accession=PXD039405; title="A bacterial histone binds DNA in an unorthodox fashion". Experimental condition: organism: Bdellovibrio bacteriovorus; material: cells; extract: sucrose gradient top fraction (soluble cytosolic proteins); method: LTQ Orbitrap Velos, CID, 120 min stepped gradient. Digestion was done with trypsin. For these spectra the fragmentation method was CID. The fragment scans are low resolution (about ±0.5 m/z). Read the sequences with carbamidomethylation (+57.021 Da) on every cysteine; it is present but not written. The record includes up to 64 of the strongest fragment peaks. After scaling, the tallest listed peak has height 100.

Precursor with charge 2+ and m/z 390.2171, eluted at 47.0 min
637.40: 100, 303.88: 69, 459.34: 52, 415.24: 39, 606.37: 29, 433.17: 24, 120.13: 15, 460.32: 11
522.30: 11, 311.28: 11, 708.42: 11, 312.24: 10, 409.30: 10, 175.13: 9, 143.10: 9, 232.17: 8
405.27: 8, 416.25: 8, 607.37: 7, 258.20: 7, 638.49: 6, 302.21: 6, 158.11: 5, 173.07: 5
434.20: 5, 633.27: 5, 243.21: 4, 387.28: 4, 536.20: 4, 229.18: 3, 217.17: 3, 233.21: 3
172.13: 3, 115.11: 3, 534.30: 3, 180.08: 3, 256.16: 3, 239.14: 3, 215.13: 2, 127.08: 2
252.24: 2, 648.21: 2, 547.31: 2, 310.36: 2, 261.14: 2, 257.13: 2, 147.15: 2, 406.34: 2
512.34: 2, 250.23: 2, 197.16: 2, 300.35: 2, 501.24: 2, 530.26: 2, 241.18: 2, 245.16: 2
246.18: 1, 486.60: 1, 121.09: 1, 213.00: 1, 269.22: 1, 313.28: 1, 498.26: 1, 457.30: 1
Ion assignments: y1+ (147.15); y3+ (409.30); y4+ (522.30); y5+ (637.40); y6+ (708.42); b2+ (143.10); b3+ (258.20); b5+ (534.30); b6+ (633.27); y2-NH3+ (229.18); a2+ (115.11); y5+ 13C (638.49)
Peptide: AADLYVK [0.99]
Mods: none
Error: -3.7 ppm
Explained intensity: 30%
Cleavages seen: 6 of 6
Protein: Thiamine pyrimidine synthase (nrtA, Q6MLI9)
Precursor neutral mass: 778.420 Da